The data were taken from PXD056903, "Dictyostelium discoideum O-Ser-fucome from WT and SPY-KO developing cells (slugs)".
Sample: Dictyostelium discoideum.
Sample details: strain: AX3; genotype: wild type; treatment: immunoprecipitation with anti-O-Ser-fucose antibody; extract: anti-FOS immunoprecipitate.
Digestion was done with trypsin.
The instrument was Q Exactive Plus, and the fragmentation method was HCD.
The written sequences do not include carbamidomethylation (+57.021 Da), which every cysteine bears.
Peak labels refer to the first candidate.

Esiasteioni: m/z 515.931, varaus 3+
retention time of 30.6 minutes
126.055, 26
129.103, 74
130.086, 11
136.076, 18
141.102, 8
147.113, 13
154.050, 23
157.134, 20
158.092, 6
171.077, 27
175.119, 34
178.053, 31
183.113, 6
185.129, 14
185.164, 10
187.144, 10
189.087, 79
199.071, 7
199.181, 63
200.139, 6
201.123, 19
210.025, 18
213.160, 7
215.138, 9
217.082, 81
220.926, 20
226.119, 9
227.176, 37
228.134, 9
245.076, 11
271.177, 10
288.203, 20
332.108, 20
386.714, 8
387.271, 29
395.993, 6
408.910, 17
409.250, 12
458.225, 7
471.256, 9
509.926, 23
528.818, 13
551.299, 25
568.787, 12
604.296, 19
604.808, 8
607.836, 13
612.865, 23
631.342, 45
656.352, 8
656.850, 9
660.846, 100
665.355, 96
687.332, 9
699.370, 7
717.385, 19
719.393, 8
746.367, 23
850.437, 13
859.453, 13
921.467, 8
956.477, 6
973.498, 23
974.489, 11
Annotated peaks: y1-NH3 at 158.092; y1 at 175.119; int. VI-CO at 185.164; a2 at 189.087; b2-H2O at 199.071; int. NL-CO at 200.139; int. VI at 213.160; b2 at 217.082; int. NL at 228.134; int. ED at 245.076; y2-NH3 at 271.177; y2 at 288.203; b3 at 332.108; y3 at 387.271; b8++ at 458.225; int. DLKN at 471.256; precursor-H2O+++ at 509.926; y9++ at 551.299; y10++ at 607.836; y5 at 631.342; y11-H2O++ at 656.352; y11-H2O++ M+1 at 656.850; y11++ at 665.355; b6 at 687.332; y6 at 746.367; y7 at 859.453; y8-NH3 at 956.477; y8 at 973.498
Proposed peptide: SEDLKNLDDEVIR - very high, 99%
Mods: none | Molecular formula: C64H108N18O26 | Bond coverage: 10 of 12 | Taxon: Dictyostelium discoideum | Observed mass: 1544.771 Da